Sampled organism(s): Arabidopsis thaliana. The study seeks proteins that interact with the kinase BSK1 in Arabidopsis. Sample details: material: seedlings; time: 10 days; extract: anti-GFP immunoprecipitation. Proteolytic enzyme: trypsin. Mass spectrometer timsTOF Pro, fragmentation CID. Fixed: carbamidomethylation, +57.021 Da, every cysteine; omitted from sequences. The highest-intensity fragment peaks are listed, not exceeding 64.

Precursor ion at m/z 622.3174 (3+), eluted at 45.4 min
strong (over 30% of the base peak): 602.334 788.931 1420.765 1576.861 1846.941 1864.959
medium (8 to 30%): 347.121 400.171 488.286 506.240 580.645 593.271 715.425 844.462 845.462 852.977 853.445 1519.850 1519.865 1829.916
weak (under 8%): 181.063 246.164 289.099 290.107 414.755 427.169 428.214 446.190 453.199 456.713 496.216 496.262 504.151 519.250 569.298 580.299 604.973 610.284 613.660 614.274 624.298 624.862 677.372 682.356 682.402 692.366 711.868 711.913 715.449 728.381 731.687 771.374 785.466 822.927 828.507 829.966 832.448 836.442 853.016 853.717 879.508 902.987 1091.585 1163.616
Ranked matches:
- CQGVGTRYDLLNELAR (prob. 0.90)
Modified residues: only the fixed ones | Elemental formula: C78H129N25O26S | Calculated mass: 1863.9261 Da | Intensity explained: 52% | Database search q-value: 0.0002 | Observed mass: 1863.930 Da | Residues the ladder does not order: G5-D9, E13-L14, A15-R16
Ions assigned: 246.164 [y2 +AR], 488.286 [y4 +EL], 602.334 [y5 +N], 715.425 [y6 +L], 828.507 [y7 +L], 414.755 [y7++], 1420.765 [y12], 1519.850 [y13 +V], 1576.861 [y14 +G], 788.931 [y14++], 852.977 [y15++ +Q], 289.099 [b2 +CQ], 844.462 [y15-NH3++], 453.199 [b8-NH3++], 1864.959 [prec]